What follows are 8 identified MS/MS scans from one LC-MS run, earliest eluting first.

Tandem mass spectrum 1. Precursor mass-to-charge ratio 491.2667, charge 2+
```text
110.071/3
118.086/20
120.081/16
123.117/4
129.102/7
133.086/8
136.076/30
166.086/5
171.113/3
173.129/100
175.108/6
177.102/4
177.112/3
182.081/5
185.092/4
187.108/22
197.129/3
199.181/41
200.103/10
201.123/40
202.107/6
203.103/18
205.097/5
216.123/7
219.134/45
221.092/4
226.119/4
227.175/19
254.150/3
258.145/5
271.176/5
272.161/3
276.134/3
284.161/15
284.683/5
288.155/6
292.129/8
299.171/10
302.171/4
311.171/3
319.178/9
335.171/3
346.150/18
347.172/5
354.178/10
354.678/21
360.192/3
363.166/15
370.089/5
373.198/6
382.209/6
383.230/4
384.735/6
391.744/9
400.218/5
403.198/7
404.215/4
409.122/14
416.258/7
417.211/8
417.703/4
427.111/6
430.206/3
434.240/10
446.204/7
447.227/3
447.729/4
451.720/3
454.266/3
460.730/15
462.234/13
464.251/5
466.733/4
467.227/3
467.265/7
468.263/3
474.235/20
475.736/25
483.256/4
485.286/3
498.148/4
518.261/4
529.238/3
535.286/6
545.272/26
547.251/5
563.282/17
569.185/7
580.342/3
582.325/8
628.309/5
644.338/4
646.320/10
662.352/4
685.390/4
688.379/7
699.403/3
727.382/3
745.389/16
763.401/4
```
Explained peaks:
m/z 173.129: a(2)
m/z 219.134: y(2)
m/z 201.123: b(2)
m/z 136.076: Y immonium
m/z 545.272: b(6)-18
m/z 118.086: y(1)
m/z 474.235: b(5)-18
m/z 563.282: b(6)
m/z 745.389: b(8)-18
m/z 363.166: int YGAA
m/z 200.103: int GAA
m/z 299.171: int GAAV
m/z 292.129: int YGA
m/z 403.198: b(4)-18
m/z 535.286: a(6)
m/z 302.171: y(3)-18
m/z 662.352: b(7)
m/z 644.338: b(7)-18
m/z 763.401: b(8)
m/z 272.161: int AVT
m/z 254.150: int AVT-18
Proposed peptide: SLYGAAVTTV 98%

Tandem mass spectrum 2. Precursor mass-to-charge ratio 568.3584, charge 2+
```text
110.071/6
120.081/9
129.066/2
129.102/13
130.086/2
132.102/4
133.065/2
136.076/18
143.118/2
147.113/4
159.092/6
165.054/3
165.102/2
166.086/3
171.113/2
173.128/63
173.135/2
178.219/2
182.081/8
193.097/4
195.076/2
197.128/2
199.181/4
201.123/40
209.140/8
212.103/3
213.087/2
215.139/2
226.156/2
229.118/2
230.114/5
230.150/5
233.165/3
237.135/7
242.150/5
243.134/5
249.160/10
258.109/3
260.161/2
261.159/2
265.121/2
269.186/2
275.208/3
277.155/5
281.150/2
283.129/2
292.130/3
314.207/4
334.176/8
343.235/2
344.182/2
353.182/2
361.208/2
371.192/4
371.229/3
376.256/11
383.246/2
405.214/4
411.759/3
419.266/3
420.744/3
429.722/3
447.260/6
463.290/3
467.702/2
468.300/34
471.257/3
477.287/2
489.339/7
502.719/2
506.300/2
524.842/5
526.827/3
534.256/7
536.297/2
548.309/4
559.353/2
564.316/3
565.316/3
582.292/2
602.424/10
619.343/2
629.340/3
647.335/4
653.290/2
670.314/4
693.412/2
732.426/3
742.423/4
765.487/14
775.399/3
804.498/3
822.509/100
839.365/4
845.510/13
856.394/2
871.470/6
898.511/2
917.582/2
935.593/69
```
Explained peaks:
m/z 822.509: y(7)
m/z 935.593: y(8)
m/z 173.128: a(2)
m/z 201.123: b(2)
m/z 468.300: y(8)^2+
m/z 136.076: Y immonium
m/z 765.487: y(6)
m/z 129.102: y(1)-18
m/z 376.256: y(3)
m/z 602.424: y(5)
m/z 334.176: int IGY
m/z 489.339: y(4)
m/z 447.260: int LIGY
m/z 230.150: int TK
m/z 524.842: y(9)^2+
m/z 147.113: y(1)
m/z 314.207: b(3)
m/z 371.229: b(4)
m/z 275.208: y(2)
m/z 804.498: y(7)-18
m/z 411.759: y(7)^2+
m/z 197.128: int IT-18
m/z 215.139: int IT
m/z 130.086: y(1)-17
m/z 171.113: int IG
m/z 559.353: precursor-18^2+
m/z 343.235: a(4)
m/z 383.246: y(6)^2+
m/z 917.582: y(8)-18
m/z 143.118: int IG-28
Proposed peptide: SLIGYLITKK 99%
Apparently also in the isolation window: YLQEIQTQL, charge 2, m/z 568.30; its peaks: y(1) 132.102, y(2) 260.161, b(2) 277.155, y(3) 361.208, b(3) 405.214, b(4) 534.256, b(6) 775.399

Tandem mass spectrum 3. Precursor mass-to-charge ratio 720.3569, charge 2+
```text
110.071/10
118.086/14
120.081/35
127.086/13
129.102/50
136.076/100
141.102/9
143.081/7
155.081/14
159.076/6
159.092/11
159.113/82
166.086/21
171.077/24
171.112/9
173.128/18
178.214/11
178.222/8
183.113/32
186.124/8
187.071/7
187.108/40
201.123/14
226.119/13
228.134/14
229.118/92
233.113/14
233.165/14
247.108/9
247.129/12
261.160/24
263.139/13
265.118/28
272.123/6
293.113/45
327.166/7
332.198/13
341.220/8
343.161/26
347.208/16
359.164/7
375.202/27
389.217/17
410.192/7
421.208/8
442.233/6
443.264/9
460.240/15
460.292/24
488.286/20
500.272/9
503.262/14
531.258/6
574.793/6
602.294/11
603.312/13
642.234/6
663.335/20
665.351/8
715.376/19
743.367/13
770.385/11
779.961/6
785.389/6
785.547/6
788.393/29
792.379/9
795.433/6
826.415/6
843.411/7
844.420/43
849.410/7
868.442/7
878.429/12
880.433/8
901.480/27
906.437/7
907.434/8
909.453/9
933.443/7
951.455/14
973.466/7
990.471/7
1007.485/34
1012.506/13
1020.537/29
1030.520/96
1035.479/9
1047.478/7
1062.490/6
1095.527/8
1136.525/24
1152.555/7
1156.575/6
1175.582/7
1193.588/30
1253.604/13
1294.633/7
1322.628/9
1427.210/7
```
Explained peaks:
m/z 136.076: Y immonium
m/z 1030.520: b(9)
m/z 229.118: y(2)-18
m/z 159.113: a(2)
m/z 187.108: b(2)
m/z 1193.588: b(10)
m/z 788.393: b(7)
m/z 901.480: b(8)
m/z 503.262: a(5)
m/z 118.086: y(1)
m/z 1012.506: b(9)-18
m/z 1253.604: y(10)
m/z 247.129: y(2)
m/z 770.385: b(7)-18
m/z 159.092: W immonium
m/z 909.453: y(7)
m/z 500.272: int KEIE
m/z 1322.628: b(11)
m/z 1095.527: y(8)
m/z 1152.555: y(9)
m/z 410.192: y(3)
m/z 327.166: b(4)-18
m/z 1294.633: a(11)
m/z 1175.582: b(10)-18
m/z 531.258: b(5)
m/z 442.233: b(8)-18^2+
Proposed peptide: SVTGWKEIEYEV 99%
Apparently also in the isolation window: RQPPWLNQPTGF, charge 2, m/z 720.87; its peaks: y(1) 166.086, y(4) 421.208, b(5) 665.351, b(8) 1020.537, y(10) 1156.575

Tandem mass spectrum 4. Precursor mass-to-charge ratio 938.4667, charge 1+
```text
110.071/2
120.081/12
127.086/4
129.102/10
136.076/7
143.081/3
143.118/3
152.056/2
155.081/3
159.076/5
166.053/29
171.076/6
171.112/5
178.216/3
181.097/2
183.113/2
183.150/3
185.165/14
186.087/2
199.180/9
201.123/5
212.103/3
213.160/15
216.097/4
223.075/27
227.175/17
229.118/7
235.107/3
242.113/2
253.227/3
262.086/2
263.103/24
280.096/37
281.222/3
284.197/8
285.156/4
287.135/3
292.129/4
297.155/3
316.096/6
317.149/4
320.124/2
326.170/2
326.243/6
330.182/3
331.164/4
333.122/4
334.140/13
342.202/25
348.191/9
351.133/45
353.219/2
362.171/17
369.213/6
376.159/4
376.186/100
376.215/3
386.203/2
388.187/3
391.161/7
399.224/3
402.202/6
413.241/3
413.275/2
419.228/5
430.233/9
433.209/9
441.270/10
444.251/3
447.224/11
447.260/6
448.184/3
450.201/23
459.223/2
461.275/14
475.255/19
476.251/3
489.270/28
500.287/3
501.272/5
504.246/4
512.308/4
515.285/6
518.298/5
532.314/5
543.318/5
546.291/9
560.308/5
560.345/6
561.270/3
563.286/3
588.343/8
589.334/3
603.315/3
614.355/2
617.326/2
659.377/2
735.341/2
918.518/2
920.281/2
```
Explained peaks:
m/z 376.186: b(3)
m/z 351.133: y(4)
m/z 280.096: y(3)
m/z 166.053: y(1)
m/z 489.270: b(4)
m/z 223.075: y(2)
m/z 342.202: int DIL
m/z 263.103: b(2)
m/z 450.201: y(5)
m/z 227.175: int IL
m/z 213.160: int LV
m/z 461.275: a(4)
m/z 185.165: int LV-28
m/z 120.081: F immonium
m/z 441.270: int DILV
m/z 199.180: int IL-28
m/z 348.191: a(3)
m/z 588.343: b(5)
m/z 284.197: int LVA
m/z 229.118: int DI
m/z 560.345: a(5)
m/z 326.243: int ILV
m/z 171.112: int VA
m/z 201.123: int DI-28
m/z 159.076: y(2)-64
m/z 216.097: y(3)-64
m/z 333.122: y(4)-18
m/z 285.156: int VAGG
m/z 563.286: y(6)
m/z 235.107: a(2)
m/z 287.135: y(4)-64
m/z 143.118: int VA-28
m/z 186.087: int AGG
m/z 386.203: y(5)-64
m/z 659.377: b(6)
m/z 262.086: y(3)-18
Proposed peptide: FDILVAGGM[Oxidation] 99%

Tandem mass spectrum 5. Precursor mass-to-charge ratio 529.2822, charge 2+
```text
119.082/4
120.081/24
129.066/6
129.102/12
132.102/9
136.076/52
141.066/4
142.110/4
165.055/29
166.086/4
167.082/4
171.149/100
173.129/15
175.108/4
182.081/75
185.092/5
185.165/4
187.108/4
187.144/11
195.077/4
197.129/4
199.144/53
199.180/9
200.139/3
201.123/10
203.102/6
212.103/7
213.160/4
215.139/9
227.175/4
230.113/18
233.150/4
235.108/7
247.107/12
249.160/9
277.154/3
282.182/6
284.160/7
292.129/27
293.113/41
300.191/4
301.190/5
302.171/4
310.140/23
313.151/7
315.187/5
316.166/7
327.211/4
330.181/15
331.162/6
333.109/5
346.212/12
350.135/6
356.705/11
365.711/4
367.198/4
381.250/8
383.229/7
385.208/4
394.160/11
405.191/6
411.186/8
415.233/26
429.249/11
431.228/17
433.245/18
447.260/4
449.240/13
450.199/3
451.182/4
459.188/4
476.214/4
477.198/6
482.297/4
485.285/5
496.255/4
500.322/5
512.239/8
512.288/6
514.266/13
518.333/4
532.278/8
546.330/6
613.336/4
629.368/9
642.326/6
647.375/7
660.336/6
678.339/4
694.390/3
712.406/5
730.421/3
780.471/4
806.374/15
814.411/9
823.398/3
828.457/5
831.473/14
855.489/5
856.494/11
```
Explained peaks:
m/z 171.149: a(2)
m/z 182.081: y(1)
m/z 199.144: b(2)
m/z 136.076: Y immonium
m/z 293.113: y(2)-17
m/z 292.129: y(2)-18
m/z 415.233: b(4)-18
m/z 120.081: F immonium
m/z 310.140: y(2)
m/z 230.113: int TQ
m/z 433.245: b(4)
m/z 173.129: int SI-28
m/z 449.240: int FSIT
m/z 346.212: b(3)
m/z 187.144: int IT-28
m/z 394.160: y(3)-17
m/z 201.123: int SI
m/z 215.139: int IT
m/z 629.368: b(6)-18
m/z 411.186: y(3)
m/z 512.239: y(4)
m/z 235.108: int FS
m/z 313.151: int TTQ-18
m/z 212.103: int TQ-18
m/z 647.375: b(6)
m/z 284.160: int SIT-18
m/z 331.162: int TTQ
m/z 546.330: b(5)
m/z 203.102: int TT
m/z 185.092: int TT-18
m/z 518.333: a(5)
m/z 302.171: int SIT
m/z 175.108: int TT-28
m/z 447.260: int VFSI
m/z 197.129: int IT-18
Proposed peptide: VVFSITTQY 99%

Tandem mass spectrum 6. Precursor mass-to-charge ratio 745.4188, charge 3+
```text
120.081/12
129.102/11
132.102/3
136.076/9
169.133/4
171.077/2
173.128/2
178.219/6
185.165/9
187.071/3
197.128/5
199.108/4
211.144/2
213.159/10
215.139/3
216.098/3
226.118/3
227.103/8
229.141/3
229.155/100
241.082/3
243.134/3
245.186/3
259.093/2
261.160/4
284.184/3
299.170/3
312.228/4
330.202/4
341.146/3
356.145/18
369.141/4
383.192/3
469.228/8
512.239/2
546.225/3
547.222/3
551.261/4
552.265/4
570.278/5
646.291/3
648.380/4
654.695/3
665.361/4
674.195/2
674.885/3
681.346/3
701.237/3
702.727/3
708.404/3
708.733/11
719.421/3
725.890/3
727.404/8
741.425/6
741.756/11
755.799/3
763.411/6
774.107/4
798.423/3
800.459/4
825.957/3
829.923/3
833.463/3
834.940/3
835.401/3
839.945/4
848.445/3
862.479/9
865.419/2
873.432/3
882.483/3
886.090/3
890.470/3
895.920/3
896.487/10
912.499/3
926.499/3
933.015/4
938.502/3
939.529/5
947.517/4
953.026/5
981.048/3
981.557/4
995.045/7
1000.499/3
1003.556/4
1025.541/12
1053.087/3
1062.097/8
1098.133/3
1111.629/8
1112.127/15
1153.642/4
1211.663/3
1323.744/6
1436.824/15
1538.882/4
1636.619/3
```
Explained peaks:
m/z 229.155: y(2)
m/z 356.145: int PEE
m/z 1436.824: b(13)
m/z 1025.541: b(9)
m/z 213.159: b(2)
m/z 896.487: b(16)^2+
m/z 862.479: b(8)
m/z 185.165: a(2)
m/z 136.076: Y immonium
m/z 227.103: int PE
m/z 469.228: int LPEE
m/z 995.045: b(18)-17^2+
m/z 763.411: b(7)
m/z 1323.744: b(12)
m/z 197.128: int LT-18
m/z 953.026: b(17)^2+
m/z 570.278: int PEELT
m/z 330.202: y(3)
m/z 199.108: int TP
m/z 312.228: b(3)
m/z 648.380: b(6)
m/z 1003.556: b(18)^2+
m/z 1153.642: b(10)
m/z 798.423: y(7)
m/z 241.082: int EE-18
m/z 926.499: y(16)^2+
m/z 243.134: int EL
m/z 132.102: y(1)
m/z 215.139: int LT
m/z 299.170: int VAQ
m/z 259.093: int EE
m/z 211.144: y(2)-18
Proposed peptide: VLVAQHDVYKGLLPEELTPL 99%

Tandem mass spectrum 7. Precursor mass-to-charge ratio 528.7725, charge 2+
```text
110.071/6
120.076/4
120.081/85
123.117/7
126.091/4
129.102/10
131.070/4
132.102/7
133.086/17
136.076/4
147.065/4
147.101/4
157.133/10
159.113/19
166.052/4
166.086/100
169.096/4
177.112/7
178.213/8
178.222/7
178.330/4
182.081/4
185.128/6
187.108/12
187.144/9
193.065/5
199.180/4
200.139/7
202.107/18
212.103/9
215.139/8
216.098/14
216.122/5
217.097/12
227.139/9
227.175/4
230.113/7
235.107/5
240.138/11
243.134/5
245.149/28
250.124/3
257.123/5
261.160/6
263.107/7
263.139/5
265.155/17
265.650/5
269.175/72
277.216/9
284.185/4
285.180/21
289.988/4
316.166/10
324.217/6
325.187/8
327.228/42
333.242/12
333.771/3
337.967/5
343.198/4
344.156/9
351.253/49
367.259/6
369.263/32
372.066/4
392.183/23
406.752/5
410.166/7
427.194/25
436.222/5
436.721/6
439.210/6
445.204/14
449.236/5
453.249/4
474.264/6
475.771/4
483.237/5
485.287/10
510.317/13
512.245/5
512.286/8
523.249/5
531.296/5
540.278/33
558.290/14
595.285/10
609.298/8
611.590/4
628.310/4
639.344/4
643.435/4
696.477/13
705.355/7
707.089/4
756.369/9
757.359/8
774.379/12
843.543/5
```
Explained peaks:
m/z 166.086: y(1)
m/z 120.081: F immonium
m/z 540.278: b(5)-18
m/z 427.194: b(4)-18
m/z 265.155: y(2)
m/z 216.098: b(2)
m/z 558.290: b(5)
m/z 445.204: b(4)
m/z 774.379: b(7)-18
m/z 344.156: b(3)
m/z 325.187: int QTI-18
m/z 705.355: b(6)
m/z 449.236: int TIFS
m/z 343.198: int QTI
Proposed peptide: SQQTIFSVF 99%

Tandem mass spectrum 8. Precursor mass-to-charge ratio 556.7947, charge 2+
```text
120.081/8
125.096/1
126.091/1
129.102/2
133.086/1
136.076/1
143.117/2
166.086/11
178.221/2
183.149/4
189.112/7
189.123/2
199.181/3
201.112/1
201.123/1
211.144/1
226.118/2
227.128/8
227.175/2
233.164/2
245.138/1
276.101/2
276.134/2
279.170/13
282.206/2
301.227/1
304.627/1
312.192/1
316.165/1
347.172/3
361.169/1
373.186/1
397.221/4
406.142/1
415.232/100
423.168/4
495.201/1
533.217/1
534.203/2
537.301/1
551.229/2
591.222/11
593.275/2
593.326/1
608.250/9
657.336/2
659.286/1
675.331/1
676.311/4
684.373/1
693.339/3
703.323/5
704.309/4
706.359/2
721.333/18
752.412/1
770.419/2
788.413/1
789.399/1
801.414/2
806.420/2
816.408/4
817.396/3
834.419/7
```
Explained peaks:
m/z 721.333: b(6)
m/z 279.170: y(2)
m/z 591.222: b(5)-17
m/z 166.086: y(1)
m/z 608.250: b(5)
m/z 120.081: F immonium
m/z 834.419: b(7)
m/z 703.323: b(6)-18
m/z 816.408: b(7)-18
m/z 704.309: b(6)-17
m/z 423.168: b(3)
m/z 817.396: b(7)-17
m/z 693.339: a(6)
m/z 534.203: b(4)-17
m/z 276.101: b(2)
m/z 806.420: a(7)
m/z 770.419: b(7)-64
m/z 551.229: b(4)
m/z 657.336: b(6)-64
m/z 406.142: b(3)-17
m/z 533.217: b(4)-18
Proposed peptide: QM[Oxidation]FQGIILF 99%

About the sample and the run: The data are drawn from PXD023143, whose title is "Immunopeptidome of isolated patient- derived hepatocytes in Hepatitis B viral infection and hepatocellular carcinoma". Sample species: Homo sapiens. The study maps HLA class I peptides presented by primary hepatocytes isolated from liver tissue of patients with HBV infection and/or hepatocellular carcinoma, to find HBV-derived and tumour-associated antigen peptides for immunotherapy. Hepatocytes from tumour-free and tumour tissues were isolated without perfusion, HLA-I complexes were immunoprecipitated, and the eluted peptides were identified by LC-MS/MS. Conditions of this sample: extract: HLA-I bound peptides (immunoprecipitation). The analysis was done without digesting the sample with a protease. MS instrument: Orbitrap Fusion Lumos | fragmentation: HCD.